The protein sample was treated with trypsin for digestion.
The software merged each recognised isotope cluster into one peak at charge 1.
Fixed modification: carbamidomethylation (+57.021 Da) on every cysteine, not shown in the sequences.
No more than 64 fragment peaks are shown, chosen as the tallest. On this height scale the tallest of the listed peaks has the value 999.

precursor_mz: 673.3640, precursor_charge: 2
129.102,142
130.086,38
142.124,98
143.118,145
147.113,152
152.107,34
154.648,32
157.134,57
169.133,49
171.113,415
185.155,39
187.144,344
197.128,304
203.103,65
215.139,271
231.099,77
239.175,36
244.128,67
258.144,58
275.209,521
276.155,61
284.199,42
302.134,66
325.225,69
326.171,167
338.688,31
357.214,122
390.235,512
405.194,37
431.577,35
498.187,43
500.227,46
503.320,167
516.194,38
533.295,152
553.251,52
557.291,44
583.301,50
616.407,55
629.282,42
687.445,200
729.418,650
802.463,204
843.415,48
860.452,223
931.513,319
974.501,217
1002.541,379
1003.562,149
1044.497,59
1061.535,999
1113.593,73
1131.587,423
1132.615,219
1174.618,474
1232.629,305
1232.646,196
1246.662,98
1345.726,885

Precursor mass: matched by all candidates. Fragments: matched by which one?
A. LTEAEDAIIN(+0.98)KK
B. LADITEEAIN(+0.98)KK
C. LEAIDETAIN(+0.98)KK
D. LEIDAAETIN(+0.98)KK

(A)

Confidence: 98%
Ions assigned: 129.10 (y1-H2O+); 130.09 (y1-NH3+); 147.11 (y1+); 187.14 (a2+); 197.13 (b2-H2O+); 203.10 (int(TE-CO)); 215.14 (b2+); 231.10 (int(TE)); 244.13 (int(N(+0.98)K)); 275.21 (y2+); 302.13 (int(TEA)); 326.17 (b3-H2O+); 357.21 (int(IN(+0.98)K)); 390.24 (y3+); 503.32 (y4+); 557.29 (y10-H2O++); 616.41 (y5+); 687.45 (y6+); 802.46 (y7+); 843.42 (b8+); 931.51 (y8+); 1002.54 (y9+); 1113.59 (y10-H2O+); 1131.59 (y10+); 1232.63 (y11+); 1345.73 (precursor+)